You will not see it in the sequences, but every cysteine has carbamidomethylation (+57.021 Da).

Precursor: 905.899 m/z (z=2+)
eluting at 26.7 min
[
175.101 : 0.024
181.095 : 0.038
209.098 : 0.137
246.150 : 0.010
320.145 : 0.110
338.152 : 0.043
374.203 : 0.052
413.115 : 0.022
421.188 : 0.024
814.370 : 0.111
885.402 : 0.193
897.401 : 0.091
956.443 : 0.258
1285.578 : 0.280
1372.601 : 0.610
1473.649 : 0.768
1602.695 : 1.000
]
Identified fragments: 246.150 [y2], 814.370 [y7], 885.402 [y8], 956.443 [y9], 1285.578 [y13], 1372.601 [y14], 1473.649 [y15], 1602.695 [y16], 209.098 [b2]
What it could be:
  HAETSSGGQAASSHEQAR	0.90
Explained intensity: 89%; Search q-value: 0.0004; Protein: Filaggrin (FLG, P20930); Order not fixed by the main ion series: H1-A2, S6-Q9, S12-Q16, A17-R18

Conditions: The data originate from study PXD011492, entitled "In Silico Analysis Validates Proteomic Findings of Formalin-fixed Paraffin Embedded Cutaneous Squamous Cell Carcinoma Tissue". The sample under study is from Homo sapiens. Recorded for this sample: material: skin tissue, formalin-fixed paraffin-embedded, laser-capture microdissected; clinical group: normal skin. For digestion, trypsin was used. These spectra were measured on LTQ Orbitrap.